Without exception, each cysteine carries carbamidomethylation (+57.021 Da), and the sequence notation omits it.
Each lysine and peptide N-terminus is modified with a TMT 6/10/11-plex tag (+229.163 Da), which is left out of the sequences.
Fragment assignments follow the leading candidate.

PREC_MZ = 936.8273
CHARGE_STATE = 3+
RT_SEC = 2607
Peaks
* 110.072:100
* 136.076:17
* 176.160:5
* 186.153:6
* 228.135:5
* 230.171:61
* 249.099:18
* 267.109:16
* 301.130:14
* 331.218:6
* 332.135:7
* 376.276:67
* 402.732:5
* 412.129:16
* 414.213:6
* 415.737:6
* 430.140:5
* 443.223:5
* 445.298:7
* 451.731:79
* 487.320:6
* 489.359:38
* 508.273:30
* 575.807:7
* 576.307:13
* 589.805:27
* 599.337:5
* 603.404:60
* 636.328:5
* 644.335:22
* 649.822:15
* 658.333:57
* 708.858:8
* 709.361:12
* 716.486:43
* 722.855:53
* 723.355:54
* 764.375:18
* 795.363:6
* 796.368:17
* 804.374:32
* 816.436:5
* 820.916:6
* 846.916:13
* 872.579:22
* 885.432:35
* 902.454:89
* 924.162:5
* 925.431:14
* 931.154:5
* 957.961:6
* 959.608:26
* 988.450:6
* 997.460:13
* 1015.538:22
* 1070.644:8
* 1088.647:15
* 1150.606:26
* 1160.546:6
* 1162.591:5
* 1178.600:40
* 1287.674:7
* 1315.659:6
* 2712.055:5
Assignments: y1 +K (376.276), y2 +L (489.359), y3 +N (603.404), y4 +I (716.486), y6 +GV (872.579), y7 +S (959.608), y8 +E (1088.647), b1 +T (331.218), b2 +R (487.320), b6 (902.454), b6++ (451.731), b7 +L (1015.538), b7++ (508.273), b8 +Y (1178.600), b8++ (589.805), b9 +H (1315.659), b9++ (658.333), b10++ +E (722.855), b11++ +M(+31.99) (804.374), b13++ +IE (925.431), b15++ +SG (997.460), y8-H2O (1070.644), b3-NH3 (599.337), b6-NH3 (885.432), b9-NH3++ (649.822), b11-H2O++ (795.363), b15-H2O++ (988.450), a8 (1150.606), prec-NH3+++ (931.154), int(IN) (228.135), int(HE-H2O) (249.099), int(HE) (267.109), int(YH) (301.130), int(HEM(+31.99)-H2O) (412.129), int(LYH) (414.213), int(HEM(+31.99)) (430.140), imm(H) (110.072), imm(Y) (136.076), intact tag (230.171), b10++ isotope (723.355)
Peptide candidates:
#1 TREGNDLYHEM(+31.99)IESGVINLK (confidence 90%)
Elemental formula: C115[13C]8H200N30[15N]2O40S
Theoretical neutral mass: 2807.4529 Da
Precursor error: +2.5 ppm
Protein's organism: Mus musculus

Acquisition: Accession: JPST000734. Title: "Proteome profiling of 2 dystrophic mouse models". Taxon: Mus musculus. Sample details: strain: C57BL/6 background; material: tibialis anterior muscle; health: mixed: healthy and Duchenne muscular dystrophy models; time: 16 weeks of age; multiplexed genotypes: wild type, mdx, mdx52 (3 mice each); fraction: IEF fraction 71. Digestion enzyme: trypsin. Fragmentation was carried out by HCD, with Q Exactive as the instrument.